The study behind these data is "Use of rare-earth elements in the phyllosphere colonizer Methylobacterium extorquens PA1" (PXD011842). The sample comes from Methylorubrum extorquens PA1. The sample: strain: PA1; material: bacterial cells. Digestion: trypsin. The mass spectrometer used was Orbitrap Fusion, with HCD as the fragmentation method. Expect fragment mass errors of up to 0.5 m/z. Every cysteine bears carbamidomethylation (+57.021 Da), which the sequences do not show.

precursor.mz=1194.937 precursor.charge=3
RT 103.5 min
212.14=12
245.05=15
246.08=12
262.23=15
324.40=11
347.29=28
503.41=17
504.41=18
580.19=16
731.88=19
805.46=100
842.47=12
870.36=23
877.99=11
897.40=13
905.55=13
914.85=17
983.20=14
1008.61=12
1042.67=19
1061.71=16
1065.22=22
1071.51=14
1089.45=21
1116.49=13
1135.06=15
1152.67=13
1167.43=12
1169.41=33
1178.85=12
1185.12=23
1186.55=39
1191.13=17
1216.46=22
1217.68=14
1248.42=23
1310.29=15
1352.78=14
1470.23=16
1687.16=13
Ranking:
1. ALAVAGLHPATGGSGAELCSGDM(ox)LLEALVACAGVTVK, tentative
Measured neutral mass: 3581.789 Da
Marked peaks: 347.29 [y_3], 503.41 [y_5], 805.46 [y_8], 1116.49 [b_13], 1248.42 [b_26^2+], 1061.71 [b_23-H2O^2+]